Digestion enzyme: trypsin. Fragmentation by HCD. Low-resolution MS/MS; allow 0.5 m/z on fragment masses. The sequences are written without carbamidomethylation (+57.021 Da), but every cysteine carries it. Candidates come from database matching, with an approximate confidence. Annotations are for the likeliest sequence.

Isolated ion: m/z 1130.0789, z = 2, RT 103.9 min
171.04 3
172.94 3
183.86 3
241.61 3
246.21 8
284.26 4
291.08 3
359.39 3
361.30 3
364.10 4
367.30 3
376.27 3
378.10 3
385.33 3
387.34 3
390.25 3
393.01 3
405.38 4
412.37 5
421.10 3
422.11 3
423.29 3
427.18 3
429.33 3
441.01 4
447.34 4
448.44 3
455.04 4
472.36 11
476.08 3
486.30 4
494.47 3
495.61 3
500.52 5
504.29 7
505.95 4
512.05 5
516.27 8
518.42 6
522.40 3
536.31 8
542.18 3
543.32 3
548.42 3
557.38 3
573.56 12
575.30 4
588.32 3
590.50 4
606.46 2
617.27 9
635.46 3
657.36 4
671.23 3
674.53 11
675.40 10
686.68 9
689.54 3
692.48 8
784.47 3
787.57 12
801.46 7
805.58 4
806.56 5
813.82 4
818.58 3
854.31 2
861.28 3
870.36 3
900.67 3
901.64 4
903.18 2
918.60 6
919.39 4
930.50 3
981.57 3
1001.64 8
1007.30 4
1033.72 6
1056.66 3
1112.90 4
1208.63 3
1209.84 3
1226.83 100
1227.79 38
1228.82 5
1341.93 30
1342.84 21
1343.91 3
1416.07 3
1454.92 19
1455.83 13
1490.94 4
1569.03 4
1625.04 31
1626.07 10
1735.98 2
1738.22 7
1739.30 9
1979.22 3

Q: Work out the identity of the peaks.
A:
y2	246.21
y4	472.36
y5	573.56
y6	686.68
y7	801.46
y8	930.50
y9	1001.64
y11	1226.83
y12	1341.93
y13	1454.92
y15	1625.04
y16	1738.22
b4	359.39
b5	522.40
b6	635.46
b7	692.48
b8	805.58
b9	918.60
b10	1033.72
b5-18	504.29
b6-18	617.27
b7-18	674.53
b8-18	787.57
b9-18	900.67
a5	494.47
y11 13C	1227.79
y12 13C	1342.84
y13 13C	1455.83
y15 13C	1626.07

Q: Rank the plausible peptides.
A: TAVSYLGLLDPQAEDITPEAR (99%)

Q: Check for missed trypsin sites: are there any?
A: The peptide contains none.

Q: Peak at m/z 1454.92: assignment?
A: m/z 1454.92 is due to y13, that is, the last 13 residues (LDPQAEDITPEAR), charge 1+.

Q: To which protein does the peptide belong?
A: Citrate synthase (gltA, Q9RWB2), residues 98 to 118.

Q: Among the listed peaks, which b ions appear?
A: b4, b5, b6, b7, b8, b9 and b10.